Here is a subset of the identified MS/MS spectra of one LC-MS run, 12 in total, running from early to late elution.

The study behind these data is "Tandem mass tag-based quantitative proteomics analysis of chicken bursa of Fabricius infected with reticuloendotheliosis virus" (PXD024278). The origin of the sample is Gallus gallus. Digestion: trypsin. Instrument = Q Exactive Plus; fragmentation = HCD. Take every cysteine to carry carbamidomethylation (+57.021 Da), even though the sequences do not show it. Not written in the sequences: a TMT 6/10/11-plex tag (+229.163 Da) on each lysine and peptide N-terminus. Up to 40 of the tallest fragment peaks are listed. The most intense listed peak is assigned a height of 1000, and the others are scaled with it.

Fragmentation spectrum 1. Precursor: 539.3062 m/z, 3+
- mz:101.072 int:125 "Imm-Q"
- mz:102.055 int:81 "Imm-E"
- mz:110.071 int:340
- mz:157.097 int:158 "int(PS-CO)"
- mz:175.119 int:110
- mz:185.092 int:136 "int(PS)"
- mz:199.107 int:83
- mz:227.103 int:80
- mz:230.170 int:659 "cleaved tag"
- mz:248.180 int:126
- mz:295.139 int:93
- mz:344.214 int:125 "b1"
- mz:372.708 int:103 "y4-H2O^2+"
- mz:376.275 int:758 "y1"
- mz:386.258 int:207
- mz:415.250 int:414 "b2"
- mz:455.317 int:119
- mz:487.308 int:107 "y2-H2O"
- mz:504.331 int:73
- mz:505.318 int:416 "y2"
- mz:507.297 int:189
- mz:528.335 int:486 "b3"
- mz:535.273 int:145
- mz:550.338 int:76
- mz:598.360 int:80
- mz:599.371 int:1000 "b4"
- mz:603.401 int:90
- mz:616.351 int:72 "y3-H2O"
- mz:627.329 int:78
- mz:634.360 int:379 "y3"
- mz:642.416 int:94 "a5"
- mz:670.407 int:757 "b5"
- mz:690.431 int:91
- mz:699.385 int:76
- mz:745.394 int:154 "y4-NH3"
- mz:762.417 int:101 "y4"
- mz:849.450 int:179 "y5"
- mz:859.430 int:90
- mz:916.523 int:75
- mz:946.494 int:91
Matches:
1. NAIAAPSQEEK - 99%
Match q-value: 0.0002; Stretches of unproven order: none

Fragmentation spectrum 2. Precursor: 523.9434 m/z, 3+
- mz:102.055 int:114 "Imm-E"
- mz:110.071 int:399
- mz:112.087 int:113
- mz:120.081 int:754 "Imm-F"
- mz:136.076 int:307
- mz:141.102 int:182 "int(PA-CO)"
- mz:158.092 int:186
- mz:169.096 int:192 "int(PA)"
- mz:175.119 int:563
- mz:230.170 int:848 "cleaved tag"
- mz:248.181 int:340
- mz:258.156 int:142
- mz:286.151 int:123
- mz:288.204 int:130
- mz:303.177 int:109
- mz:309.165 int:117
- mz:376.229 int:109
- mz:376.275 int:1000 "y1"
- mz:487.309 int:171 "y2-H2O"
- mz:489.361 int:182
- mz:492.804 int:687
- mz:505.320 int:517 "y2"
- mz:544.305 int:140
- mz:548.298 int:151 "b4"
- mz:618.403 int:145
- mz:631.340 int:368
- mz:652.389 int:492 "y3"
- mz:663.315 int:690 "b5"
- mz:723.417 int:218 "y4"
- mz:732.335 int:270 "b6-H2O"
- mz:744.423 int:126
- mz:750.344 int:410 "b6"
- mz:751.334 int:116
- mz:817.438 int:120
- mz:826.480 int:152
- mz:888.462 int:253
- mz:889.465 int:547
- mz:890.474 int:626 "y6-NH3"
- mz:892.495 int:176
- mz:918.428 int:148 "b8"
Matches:
1. SSSGDSPAFEK - 99%
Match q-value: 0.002; Stretches of unproven order: S1-G4

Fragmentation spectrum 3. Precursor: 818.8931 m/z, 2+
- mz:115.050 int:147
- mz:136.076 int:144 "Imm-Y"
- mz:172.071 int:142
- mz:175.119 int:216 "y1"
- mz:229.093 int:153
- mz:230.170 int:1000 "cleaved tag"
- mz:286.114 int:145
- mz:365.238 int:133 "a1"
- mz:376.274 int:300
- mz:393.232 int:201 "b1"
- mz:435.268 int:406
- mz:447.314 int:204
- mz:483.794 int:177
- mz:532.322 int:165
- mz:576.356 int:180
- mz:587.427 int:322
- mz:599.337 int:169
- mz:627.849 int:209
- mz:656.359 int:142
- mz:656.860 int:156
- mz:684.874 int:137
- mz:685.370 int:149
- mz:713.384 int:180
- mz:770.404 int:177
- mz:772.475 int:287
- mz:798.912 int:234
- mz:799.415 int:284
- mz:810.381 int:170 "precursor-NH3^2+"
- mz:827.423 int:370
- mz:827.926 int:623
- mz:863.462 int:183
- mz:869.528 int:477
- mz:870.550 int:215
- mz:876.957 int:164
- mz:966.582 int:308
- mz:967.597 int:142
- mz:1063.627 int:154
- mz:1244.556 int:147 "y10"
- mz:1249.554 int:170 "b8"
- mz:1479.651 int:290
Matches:
1. YYNAESYEVNR - 90%
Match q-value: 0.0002; Stretches of unproven order: Y2-E8, V9-N10

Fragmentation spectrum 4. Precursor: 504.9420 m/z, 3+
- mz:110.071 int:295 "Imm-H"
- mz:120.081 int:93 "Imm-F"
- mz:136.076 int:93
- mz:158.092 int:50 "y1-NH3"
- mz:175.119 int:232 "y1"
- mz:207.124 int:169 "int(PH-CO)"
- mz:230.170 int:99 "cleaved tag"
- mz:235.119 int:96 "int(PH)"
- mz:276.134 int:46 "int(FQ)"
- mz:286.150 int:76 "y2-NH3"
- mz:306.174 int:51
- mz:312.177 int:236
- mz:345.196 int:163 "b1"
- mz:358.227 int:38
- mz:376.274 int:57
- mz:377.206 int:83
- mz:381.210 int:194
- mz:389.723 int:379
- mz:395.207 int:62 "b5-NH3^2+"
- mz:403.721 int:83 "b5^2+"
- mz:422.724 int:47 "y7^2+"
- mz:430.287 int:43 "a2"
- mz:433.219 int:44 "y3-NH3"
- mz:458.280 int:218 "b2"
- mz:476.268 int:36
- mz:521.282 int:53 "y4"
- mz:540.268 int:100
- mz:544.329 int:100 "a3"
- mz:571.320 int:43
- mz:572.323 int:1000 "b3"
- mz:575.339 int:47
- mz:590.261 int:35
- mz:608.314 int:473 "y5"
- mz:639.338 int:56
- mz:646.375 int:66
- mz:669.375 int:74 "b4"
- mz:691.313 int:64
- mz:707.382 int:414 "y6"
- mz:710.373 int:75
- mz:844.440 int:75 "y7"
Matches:
1. DLNPHVSAFQR - 99%
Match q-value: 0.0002; Stretches of unproven order: A8-Q10

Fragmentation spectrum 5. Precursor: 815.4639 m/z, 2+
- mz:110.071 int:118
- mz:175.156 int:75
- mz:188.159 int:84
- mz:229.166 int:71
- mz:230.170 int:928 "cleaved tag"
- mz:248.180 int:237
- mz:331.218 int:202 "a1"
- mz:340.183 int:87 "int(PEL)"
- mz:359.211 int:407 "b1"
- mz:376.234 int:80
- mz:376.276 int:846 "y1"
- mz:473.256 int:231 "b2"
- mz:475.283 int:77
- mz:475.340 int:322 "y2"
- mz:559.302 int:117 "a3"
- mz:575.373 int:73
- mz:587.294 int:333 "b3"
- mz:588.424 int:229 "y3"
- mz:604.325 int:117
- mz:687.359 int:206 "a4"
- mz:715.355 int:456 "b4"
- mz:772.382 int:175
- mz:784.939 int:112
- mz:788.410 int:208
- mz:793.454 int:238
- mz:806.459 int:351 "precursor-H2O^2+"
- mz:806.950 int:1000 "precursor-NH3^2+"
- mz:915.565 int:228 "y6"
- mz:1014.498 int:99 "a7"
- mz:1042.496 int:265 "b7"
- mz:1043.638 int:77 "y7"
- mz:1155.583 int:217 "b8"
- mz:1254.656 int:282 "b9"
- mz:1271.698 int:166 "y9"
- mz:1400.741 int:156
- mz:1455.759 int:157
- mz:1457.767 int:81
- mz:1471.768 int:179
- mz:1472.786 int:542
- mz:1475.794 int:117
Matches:
1. ENNQTPELVK - 99%
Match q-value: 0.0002; Stretches of unproven order: T5-E7

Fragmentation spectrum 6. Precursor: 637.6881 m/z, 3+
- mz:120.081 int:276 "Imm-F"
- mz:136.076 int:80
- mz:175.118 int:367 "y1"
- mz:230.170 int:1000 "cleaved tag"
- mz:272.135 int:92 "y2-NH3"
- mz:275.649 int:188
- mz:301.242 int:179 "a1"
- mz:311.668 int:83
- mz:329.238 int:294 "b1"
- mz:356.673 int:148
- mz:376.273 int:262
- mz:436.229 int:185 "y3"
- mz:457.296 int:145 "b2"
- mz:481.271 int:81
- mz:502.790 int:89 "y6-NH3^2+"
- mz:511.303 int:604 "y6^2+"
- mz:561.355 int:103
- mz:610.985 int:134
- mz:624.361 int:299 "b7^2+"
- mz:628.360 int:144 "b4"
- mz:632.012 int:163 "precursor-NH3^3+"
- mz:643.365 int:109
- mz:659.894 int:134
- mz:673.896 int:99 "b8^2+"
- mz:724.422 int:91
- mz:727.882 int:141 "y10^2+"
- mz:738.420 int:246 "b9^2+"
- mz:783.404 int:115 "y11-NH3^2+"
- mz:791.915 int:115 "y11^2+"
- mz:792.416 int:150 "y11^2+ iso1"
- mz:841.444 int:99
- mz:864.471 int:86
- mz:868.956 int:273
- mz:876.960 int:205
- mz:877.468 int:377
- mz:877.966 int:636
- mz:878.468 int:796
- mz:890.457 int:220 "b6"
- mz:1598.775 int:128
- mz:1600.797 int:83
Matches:
1. VQGNFDKVEFNR - 99%
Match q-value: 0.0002; Stretches of unproven order: G3-N4, F5-D6, F10-N11

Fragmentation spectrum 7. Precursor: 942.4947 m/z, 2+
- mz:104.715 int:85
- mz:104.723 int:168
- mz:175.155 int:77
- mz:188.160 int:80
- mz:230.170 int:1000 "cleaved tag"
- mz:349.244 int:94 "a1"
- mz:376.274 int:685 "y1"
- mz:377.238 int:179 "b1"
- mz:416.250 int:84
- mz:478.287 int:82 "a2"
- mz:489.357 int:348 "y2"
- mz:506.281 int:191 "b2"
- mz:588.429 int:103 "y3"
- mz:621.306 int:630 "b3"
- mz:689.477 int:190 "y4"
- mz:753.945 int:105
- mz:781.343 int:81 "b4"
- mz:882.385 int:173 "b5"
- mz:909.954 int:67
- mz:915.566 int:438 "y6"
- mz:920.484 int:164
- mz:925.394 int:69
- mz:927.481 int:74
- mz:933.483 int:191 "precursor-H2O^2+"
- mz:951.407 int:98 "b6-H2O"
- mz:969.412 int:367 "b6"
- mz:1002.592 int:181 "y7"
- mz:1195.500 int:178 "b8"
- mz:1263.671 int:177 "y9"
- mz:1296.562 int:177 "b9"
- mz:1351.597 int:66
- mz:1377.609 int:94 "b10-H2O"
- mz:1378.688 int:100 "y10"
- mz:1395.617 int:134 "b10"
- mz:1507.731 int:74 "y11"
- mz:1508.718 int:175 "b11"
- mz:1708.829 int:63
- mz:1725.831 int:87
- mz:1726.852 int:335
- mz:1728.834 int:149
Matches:
1. FEDCTSPETVIK - 99%
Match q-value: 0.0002; Stretches of unproven order: P7-E8

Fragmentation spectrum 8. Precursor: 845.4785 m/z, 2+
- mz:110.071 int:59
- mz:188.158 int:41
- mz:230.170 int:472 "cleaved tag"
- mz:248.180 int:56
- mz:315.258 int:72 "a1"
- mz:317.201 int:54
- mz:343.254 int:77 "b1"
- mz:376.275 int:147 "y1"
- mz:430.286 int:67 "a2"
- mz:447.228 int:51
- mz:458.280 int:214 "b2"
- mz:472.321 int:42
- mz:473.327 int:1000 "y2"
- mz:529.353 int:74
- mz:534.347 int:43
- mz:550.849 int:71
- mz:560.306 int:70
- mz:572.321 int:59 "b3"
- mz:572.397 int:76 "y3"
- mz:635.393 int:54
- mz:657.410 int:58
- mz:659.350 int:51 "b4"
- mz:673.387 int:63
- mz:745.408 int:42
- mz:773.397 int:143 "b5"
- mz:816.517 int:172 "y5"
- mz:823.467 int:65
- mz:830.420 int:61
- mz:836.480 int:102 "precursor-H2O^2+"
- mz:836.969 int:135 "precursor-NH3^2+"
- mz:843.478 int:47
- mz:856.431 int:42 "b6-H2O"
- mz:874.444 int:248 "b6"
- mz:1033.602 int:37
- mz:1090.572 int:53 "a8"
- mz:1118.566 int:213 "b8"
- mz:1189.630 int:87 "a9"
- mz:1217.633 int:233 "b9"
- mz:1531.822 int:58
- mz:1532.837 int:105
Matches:
1. IDNSNTPFVPK - 99%
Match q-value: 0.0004; Stretches of unproven order: P7-F8
Likely interfering peptide: SLVQGELVTASK, 2+, precursor 845.51. Ions: b3 529.353, y3 534.347, y4 635.393, b4 657.410, b6 843.478, y8 1033.602

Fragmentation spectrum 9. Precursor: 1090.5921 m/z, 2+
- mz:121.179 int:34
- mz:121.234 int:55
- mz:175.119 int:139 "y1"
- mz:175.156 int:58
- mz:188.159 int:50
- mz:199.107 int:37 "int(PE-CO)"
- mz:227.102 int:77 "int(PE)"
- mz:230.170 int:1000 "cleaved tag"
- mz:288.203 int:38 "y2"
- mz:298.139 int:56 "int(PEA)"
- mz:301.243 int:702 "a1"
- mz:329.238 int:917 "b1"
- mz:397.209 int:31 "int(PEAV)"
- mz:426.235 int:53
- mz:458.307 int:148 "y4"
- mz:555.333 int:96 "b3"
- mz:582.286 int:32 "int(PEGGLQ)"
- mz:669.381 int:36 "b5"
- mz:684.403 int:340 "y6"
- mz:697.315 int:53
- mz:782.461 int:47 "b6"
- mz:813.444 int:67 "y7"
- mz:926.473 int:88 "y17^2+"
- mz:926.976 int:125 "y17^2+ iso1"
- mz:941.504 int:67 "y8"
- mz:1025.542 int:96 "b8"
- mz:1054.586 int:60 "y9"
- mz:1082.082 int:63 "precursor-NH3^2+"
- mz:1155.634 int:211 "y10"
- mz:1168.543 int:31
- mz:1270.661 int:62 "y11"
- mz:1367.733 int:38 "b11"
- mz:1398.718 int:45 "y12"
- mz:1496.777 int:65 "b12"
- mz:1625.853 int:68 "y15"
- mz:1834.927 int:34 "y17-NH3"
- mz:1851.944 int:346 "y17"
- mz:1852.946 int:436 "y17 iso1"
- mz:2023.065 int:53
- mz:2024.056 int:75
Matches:
1. VPEGGLQDTLQEPEAVLR - 99%
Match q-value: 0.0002; Stretches of unproven order: P2-E3, P13-E14, A15-V16

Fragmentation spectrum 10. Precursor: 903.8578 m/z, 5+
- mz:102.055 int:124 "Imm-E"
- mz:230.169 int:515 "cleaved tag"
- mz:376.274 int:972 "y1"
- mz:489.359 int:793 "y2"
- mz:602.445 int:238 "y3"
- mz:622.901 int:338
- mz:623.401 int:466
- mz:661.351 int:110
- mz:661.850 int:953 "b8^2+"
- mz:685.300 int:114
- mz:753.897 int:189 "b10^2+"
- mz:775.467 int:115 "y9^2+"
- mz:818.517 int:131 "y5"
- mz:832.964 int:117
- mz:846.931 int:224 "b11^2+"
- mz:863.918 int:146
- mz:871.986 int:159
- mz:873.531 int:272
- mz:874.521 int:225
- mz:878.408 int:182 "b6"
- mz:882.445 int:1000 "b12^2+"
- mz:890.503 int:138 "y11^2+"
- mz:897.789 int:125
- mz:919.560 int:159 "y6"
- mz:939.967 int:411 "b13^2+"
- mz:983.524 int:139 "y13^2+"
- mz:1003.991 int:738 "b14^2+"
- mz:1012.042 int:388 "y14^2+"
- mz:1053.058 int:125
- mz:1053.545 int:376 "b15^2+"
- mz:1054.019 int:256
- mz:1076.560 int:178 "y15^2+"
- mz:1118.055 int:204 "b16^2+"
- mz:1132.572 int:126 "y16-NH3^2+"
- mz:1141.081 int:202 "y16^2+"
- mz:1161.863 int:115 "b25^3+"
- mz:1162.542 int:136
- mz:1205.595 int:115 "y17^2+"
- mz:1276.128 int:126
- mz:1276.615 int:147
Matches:
1. PTGDYDSKPSWADQVEEEGGEDDKCITSELLK - 99%
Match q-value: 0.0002; Stretches of unproven order: P1-D6, S7-K8, P9-S10, G20-E21, K24-C25, S28-E29

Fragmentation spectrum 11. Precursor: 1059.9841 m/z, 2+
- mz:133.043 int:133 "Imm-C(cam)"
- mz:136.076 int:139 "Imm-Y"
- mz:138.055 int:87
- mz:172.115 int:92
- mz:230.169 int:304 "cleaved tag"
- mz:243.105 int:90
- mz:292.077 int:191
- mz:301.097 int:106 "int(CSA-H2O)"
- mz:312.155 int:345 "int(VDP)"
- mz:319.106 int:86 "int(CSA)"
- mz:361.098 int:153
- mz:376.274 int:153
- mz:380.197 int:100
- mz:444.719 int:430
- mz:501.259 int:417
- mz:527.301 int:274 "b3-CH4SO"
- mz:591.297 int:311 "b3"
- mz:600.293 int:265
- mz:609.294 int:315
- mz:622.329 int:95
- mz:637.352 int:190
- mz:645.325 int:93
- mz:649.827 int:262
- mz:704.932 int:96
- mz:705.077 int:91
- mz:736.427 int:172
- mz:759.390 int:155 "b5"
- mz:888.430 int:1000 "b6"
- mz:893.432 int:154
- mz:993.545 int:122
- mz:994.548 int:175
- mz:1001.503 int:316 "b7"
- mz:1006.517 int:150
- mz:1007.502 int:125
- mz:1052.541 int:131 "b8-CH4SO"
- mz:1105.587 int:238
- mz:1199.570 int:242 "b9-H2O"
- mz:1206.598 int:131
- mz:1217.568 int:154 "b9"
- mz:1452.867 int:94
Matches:
1. M(+15.99)VDPAEIDTVMCSAYTA - 90%
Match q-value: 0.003; Stretches of unproven order: M1-D3, P4-A5, D8-T9, V10-A17

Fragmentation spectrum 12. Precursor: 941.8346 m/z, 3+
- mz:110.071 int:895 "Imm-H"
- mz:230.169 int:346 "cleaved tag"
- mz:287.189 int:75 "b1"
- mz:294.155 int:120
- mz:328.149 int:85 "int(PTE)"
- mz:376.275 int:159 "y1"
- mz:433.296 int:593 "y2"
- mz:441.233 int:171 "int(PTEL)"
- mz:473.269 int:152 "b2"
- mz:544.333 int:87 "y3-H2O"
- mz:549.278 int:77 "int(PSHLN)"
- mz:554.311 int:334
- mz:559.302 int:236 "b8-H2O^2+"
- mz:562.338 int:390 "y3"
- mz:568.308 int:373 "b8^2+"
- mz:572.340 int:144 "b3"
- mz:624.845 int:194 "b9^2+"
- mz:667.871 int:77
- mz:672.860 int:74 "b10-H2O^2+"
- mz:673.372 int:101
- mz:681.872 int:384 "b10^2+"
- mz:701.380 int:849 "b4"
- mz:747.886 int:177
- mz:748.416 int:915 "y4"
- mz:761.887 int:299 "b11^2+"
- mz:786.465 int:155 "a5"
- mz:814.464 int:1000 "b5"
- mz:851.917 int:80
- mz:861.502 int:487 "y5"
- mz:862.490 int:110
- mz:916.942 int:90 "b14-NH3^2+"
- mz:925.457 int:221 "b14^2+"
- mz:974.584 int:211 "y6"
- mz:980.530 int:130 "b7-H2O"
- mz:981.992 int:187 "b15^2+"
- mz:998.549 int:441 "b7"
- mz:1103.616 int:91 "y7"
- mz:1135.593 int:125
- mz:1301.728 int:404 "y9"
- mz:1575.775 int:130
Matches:
1. GWVEIPSHLNCPTELIWEGK - 99%
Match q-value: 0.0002; Stretches of unproven order: P6-S7, P12-T13